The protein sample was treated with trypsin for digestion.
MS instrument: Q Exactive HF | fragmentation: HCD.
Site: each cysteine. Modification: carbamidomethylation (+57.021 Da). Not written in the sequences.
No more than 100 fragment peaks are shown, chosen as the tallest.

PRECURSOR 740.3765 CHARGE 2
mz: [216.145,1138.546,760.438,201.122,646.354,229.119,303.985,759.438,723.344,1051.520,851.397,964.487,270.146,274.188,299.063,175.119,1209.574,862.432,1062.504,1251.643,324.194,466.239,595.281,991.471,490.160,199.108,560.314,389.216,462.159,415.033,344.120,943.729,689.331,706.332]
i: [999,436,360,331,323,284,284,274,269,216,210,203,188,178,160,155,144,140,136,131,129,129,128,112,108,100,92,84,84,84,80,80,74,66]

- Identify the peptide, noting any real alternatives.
  EVLSSLQQEYQR
Reliability: 0.99

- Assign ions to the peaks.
    175.119 y1
  201.122 a2
  229.119 b2
  324.194 b3-H2O
  466.239 y3
  595.281 y4
  723.344 y5
  851.397 y6
  964.487 y7
  1051.520 y8
  1138.546 y9
  1251.643 y10
Looks chimeric with: TPAFAESVTEGDVR (2+), giving b2 199.108, b3 270.146, y2 274.188, y3 389.216, y8 862.432, y9 991.471, y10 1062.504, y11 1209.574